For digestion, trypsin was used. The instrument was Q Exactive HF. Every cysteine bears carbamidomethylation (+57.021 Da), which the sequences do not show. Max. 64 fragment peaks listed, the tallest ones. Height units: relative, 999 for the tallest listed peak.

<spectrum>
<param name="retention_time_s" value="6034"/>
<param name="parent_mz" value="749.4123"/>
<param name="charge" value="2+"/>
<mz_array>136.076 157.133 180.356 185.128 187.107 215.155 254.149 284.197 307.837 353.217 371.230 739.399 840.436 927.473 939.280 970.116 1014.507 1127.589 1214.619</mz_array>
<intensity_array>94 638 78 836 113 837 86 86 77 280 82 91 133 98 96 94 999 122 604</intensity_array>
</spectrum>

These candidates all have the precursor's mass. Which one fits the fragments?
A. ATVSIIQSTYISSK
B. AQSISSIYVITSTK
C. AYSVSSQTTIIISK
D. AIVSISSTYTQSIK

D

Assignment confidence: 99%
Labelled peaks:
* 739.399 = y6
* 840.436 = y7 +T
* 927.473 = y8 +S
* 1014.507 = y9 +S
* 1127.589 = y10 +I
* 1214.619 = y11 +S
* 185.128 = b2 +AI
* 284.197 = b3 +V
* 371.230 = b4 +S
* 353.217 = b4-H2O
* 157.133 = a2
* 187.107 = internal VS
* 136.076 = Y immonium